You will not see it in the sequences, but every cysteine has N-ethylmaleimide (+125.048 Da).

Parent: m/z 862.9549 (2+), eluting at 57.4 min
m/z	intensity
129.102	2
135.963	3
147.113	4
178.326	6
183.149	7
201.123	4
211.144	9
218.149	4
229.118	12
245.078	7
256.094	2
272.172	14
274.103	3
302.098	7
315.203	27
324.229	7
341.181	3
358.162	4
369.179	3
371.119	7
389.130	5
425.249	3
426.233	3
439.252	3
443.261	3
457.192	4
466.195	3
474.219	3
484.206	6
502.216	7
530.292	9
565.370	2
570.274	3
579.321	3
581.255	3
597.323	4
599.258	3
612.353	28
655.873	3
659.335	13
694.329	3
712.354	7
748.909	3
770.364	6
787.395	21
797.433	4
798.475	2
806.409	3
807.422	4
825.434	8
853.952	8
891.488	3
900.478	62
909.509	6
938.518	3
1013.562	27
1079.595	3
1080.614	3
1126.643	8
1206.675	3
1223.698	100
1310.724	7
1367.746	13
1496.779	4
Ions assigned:
y1: 147.113
y2: 218.149
y3: 315.203
y4: 443.261
y5: 530.292
y6: 659.335
y7: 787.395
y8: 900.478
y9: 1013.562
y10: 1126.643
y11: 1223.698
y11^2+: 612.353
y12: 1310.724
y12^2+: 655.873
y13: 1367.746
y15^2+: 806.409
b2: 229.118
b3: 358.162
b5: 502.216
b7: 712.354
b8: 825.434
b9: 938.518
y1-H2O: 129.102
y4-H2O: 425.249
y4-NH3: 426.233
y7-NH3: 770.364
y11-NH3: 1206.675
b5-H2O: 484.206
b6-H2O: 581.255
b8-H2O: 807.422
a2: 201.123
a5: 474.219
parent-H2O^2+: 853.952
int PL-CO: 183.149
int PL: 211.144
int DE: 245.078
int EGS-H2O: 256.094
int EGS: 274.103
int DEG: 302.098
int PLI: 324.229
int DEGS: 389.130
int PLILQ: 565.370
First choice: LDEGSPLILQESQPAK (confidence 99%)
Chemical formula: C75H125N19O27; Precursor mass error: -2.3 ppm; Share of listed intensity explained: 84%; Observed mass: 1723.895 Da; Stretches of unproven order: none

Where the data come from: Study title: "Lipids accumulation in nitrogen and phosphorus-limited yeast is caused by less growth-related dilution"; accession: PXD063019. The study covers Yarrowia lipolytica and Rhodotorula toruloides. Sample conditions: strain: IFO0880; material: cells; method: label-free data-dependent acquisition, Orbitrap Fusion Lumos. Digestion protease: trypsin. Fragmentation = HCD.